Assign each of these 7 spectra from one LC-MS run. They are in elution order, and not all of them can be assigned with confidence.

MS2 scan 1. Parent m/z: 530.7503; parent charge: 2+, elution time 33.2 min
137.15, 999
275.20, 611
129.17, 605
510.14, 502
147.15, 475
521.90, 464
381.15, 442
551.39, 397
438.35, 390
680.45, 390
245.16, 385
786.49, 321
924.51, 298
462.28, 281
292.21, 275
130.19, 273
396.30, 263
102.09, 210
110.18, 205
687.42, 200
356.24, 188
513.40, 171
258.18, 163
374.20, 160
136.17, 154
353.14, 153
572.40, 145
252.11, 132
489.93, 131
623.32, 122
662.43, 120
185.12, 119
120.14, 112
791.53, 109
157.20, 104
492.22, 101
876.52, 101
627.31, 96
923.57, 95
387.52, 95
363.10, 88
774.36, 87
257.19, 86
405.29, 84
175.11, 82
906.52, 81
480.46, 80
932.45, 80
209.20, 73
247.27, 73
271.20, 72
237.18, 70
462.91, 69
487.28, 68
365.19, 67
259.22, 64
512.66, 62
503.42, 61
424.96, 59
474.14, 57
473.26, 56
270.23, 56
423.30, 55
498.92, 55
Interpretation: unassigned

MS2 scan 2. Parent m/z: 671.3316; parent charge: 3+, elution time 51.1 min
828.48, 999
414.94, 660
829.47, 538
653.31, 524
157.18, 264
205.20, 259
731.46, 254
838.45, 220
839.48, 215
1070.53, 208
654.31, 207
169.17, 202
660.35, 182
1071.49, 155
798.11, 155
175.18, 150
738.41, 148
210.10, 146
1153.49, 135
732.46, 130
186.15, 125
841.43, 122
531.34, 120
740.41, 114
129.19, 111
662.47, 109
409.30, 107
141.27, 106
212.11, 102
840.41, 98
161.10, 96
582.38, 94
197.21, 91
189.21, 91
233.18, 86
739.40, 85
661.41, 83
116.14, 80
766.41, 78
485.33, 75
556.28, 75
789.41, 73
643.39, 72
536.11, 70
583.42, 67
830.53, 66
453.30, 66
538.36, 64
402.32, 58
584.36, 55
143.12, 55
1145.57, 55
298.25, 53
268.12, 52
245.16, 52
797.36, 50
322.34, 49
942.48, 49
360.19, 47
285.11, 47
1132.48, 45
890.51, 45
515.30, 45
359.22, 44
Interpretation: TMGKPPVDEDIPAEEQVR selected as M+1
Estimated confidence: 99%
Modified residues: none
Matched intensity: 47%
Bonds covered: 9 of 17
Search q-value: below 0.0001
Annotation:
157.18 → y1-H2O
175.18 → y1
205.20 → a2
233.18 → b2
402.32 → y3
414.94 → y7²⁺
515.30 → b5
531.34 → y4
643.39 → y5-NH3
660.35 → y5
661.41 → y5 13C
731.46 → y6
732.46 → y6 13C
828.48 → y7
829.47 → y7 13C
1070.53 → b10
1071.49 → b10 13C

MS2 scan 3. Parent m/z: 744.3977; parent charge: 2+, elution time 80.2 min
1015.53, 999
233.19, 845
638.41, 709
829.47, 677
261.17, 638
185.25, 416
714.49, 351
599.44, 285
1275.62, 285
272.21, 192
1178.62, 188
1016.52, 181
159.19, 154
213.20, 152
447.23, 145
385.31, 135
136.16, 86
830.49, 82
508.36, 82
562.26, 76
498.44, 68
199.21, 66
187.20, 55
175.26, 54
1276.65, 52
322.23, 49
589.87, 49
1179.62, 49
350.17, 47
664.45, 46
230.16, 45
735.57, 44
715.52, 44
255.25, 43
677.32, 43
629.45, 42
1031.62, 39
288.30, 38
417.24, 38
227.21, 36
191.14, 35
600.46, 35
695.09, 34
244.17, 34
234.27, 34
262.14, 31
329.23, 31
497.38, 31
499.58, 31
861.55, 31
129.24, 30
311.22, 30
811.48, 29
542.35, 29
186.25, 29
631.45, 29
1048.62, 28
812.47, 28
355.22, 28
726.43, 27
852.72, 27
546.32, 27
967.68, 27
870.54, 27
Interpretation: VIPYWN(+0.98)DTILPR
Estimated confidence: 98%
Modified residues: deamidation on N6
Matched intensity: 67%
Bonds covered: 11 of 11
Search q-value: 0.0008
Annotation:
136.16 → immonium Y
159.19 → immonium W
175.26 → y1
185.25 → a2
213.20 → b2
255.25 → y2-NH3
272.21 → y2
385.31 → y3
498.44 → y4
499.58 → y4 13C
508.36 → y8²⁺
589.87 → y9²⁺
599.44 → y5
600.46 → y5 13C
631.45 → a5
638.41 → y10²⁺
695.09 → y11²⁺
714.49 → y6
715.52 → y6 13C
735.57 → precursor-H2O²⁺
811.48 → y7-H2O
829.47 → y7
830.49 → y7 13C
861.55 → a7
1015.53 → y8
1016.52 → y8 13C
1178.62 → y9
1179.62 → y9 13C
1275.62 → y10
1276.65 → y10 13C

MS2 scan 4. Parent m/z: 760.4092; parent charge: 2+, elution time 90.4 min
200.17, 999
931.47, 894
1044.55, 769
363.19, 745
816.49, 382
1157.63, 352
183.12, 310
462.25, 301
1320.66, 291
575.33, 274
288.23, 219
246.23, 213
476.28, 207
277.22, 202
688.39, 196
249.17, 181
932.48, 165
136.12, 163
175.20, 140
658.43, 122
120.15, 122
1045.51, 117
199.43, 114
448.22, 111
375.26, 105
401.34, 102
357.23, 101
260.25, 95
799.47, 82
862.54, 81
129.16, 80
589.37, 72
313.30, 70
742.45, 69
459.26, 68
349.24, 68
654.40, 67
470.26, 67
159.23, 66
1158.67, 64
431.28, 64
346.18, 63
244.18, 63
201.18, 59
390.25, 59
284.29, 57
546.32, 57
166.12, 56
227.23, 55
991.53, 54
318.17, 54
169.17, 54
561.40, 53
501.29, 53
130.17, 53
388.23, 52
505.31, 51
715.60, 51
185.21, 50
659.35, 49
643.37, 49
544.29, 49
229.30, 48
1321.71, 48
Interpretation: AQYLIDQLLSEAR
Estimated confidence: 90%
Modified residues: none
Matched intensity: 72%
Bonds covered: 11 of 12
Annotation:
136.12 → immonium Y
175.20 → y1
183.12 → b2-NH3
200.17 → b2
229.30 → y2-NH3
246.23 → y2
346.18 → b3-NH3
357.23 → y3-H2O
363.19 → b3
375.26 → y3
448.22 → a4
459.26 → b4-NH3
462.25 → y4
476.28 → b4
561.40 → a5
575.33 → y5
589.37 → b5
688.39 → y6
799.47 → y7-NH3
816.49 → y7
931.47 → y8
932.48 → y8 13C
1044.55 → y9
1045.51 → y9 13C
1157.63 → y10
1158.67 → y10 13C
1320.66 → y11
1321.71 → y11 13C

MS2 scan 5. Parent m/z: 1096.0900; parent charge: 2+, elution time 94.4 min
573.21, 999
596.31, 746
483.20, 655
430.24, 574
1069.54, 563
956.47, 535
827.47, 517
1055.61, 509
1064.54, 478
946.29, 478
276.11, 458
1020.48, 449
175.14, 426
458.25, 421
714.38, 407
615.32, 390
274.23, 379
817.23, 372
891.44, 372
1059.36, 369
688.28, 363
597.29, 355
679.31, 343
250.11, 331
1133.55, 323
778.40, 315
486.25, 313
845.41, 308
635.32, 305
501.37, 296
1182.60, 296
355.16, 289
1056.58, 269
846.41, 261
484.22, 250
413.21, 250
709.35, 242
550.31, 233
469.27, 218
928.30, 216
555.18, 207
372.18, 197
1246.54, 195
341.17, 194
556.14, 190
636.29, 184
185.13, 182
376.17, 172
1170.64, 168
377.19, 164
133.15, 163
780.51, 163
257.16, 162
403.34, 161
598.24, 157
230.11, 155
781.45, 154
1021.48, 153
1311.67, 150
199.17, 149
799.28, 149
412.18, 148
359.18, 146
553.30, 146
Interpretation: (+26.02)-EAQQLLALENPLPLPAYER
Estimated confidence: 90%
Modified residues: an acetaldehyde adduct on the N-terminus
Matched intensity: 23%
Bonds covered: 9 of 18
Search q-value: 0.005
Annotation:
175.14 → y1
199.17 → a2
355.16 → b3
483.20 → b4
484.22 → b4 13C
596.31 → b5
597.29 → b5 13C
635.32 → y5
709.35 → b6
780.51 → b7
845.41 → y7
1055.61 → y9
1056.58 → y9 13C

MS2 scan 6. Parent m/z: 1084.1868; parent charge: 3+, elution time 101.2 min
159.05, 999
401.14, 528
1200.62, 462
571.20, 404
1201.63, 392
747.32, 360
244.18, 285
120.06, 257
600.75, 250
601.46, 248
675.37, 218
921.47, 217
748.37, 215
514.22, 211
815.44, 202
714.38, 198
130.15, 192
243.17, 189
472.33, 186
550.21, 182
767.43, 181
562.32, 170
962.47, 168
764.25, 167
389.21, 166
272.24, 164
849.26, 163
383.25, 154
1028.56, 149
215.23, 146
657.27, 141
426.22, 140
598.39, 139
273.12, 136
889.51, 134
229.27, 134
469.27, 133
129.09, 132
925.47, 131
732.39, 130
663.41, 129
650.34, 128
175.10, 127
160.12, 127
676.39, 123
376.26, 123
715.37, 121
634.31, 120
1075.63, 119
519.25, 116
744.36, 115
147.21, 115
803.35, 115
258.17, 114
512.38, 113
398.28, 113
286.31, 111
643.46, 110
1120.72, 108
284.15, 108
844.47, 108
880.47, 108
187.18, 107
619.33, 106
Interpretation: C(+39.99)EQLGLTLLNFHPGSHLM(+15.99)QIAQEDC(+57.02)LAR
Estimated confidence: 75%
Annotation:
120.06 → immonium F
175.10 → y1
401.14 → b3
514.22 → b4
519.25 → y4
571.20 → b5
634.31 → y5
732.39 → y12²⁺
747.32 → y19³⁺
767.43 → b7-H2O
844.47 → y14²⁺
880.47 → b8-H2O
921.47 → y16²⁺
962.47 → y8
1075.63 → y9
1120.72 → y19²⁺

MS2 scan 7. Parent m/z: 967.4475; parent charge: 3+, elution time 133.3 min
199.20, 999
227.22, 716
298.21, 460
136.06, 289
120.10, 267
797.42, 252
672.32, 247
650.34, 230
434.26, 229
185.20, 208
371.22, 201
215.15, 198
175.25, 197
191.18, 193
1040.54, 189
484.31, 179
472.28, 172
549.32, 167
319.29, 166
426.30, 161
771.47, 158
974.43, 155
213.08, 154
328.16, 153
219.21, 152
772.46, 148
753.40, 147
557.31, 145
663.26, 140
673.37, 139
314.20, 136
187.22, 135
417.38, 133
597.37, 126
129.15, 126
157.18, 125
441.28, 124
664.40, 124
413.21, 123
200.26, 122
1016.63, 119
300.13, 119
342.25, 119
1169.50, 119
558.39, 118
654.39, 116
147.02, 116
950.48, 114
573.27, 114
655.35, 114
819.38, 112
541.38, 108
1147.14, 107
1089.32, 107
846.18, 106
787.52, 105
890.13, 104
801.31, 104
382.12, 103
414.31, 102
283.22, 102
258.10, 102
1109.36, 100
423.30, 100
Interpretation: LIAFYDDN(+0.98)GISIDGHVEGWFTDDTAK
Estimated confidence: 85%
Modified residues: deamidation on N8
Matched intensity: 43%
Bonds covered: 13 of 25
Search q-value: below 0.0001
Annotation:
120.10 → immonium F
129.15 → y1-H2O
136.06 → immonium Y
147.02 → y1
199.20 → a2
227.22 → b2
298.21 → b3
319.29 → y3
434.26 → y4
549.32 → y5
650.34 → y6
797.42 → y7
846.18 → y15²⁺
950.48 → b18-H2O²⁺
974.43 → y18²⁺
1040.54 → y9
1147.14 → y21²⁺
1169.50 → y10

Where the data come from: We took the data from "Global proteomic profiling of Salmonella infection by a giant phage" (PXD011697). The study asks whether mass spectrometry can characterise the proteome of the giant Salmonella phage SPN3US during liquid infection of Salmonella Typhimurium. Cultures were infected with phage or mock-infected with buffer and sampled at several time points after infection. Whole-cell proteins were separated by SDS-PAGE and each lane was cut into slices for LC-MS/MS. Experimental condition: organism: Salmonella enterica serovar Typhimurium; material: cells; medium: M9CA medium with glucose. Cleaved with trypsin. The mass spectrometer was Orbitrap Fusion Lumos. Expect fragment mass errors of up to 0.5 m/z.